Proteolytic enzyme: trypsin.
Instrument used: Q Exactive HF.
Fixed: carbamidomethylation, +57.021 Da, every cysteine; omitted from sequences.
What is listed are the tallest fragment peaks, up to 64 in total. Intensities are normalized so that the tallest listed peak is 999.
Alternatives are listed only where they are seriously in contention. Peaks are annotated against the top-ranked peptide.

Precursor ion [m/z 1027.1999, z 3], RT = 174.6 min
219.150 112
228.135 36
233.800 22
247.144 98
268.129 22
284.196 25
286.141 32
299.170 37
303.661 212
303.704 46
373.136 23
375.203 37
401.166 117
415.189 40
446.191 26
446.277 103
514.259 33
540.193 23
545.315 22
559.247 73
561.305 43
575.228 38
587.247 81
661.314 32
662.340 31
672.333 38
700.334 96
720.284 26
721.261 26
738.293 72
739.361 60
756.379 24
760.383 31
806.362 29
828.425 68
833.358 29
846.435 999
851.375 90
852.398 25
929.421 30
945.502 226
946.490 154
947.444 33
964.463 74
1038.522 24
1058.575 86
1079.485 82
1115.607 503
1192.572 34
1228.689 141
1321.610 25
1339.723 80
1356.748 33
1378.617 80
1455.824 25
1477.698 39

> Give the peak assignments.
* 446.277 = y3
* 561.305 = y4
* 662.340 = y5
* 846.435 = y7
* 945.502 = y8
* 1058.575 = y9
* 1115.607 = y10
* 1228.689 = y11
* 1356.748 = y12
* 1455.824 = y13
* 446.191 = b4
* 575.228 = b5
* 738.293 = b6
* 851.375 = b7
* 964.463 = b8
* 1079.485 = b9
* 1192.572 = b10
* 1321.610 = b11
* 1378.617 = b12
* 1477.698 = b13
* 828.425 = y7-H2O
* 1339.723 = y12-NH3
* 720.284 = b6-H2O
* 721.261 = b6-NH3
* 833.358 = b7-H2O
* 947.444 = b8-NH3
* 219.150 = internal-VF-CO
* 228.135 = internal-VQ
* 247.144 = internal-VF
* 268.129 = internal-EGV-H2O
* 284.196 = internal-IGL
* 286.141 = internal-EGV
* 299.170 = internal-QIG
* 373.136 = internal-NEE
* 375.203 = internal-FVQ
* 401.166 = internal-PSTD
* 587.247 = internal-PSTDW

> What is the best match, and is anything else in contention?
1. TTNEEYLLDLEGVFVQIGLVPSTDWLK | 99%

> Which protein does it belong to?
Alkyl hydroperoxide reductase subunit F (ahpF, A0AAX1K4L4), residues 424 to 450 (shared; other genes: 2).

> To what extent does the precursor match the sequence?
Calc. m/z 1027.2007, error -0.7 ppm.

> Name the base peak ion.
m/z 846.435 is due to y7, that is, the last 7 residues (PSTDWLK), charge 1+.